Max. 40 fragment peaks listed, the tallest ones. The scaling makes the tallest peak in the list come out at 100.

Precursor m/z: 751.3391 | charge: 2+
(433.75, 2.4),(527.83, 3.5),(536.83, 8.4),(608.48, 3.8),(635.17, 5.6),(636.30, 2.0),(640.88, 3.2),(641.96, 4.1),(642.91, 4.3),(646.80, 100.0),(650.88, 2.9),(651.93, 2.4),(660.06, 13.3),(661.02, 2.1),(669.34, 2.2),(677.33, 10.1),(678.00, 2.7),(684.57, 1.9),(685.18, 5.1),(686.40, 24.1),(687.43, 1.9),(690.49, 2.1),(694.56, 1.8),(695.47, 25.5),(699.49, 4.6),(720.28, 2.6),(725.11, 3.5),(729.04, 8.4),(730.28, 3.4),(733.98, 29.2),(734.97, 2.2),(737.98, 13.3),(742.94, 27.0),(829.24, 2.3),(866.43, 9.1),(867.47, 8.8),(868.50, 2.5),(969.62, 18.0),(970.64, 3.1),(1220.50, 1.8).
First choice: no confident match

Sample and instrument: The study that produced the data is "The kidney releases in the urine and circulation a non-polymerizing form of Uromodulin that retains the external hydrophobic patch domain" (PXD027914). Taxonomy: Homo sapiens. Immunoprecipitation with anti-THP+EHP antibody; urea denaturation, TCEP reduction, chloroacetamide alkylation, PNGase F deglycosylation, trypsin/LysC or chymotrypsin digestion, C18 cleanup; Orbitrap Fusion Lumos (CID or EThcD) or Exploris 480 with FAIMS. The peptides come from proteins digested with chymotrypsin. Which fragmentation method? CID. Expect fragment mass errors of up to 0.5 m/z.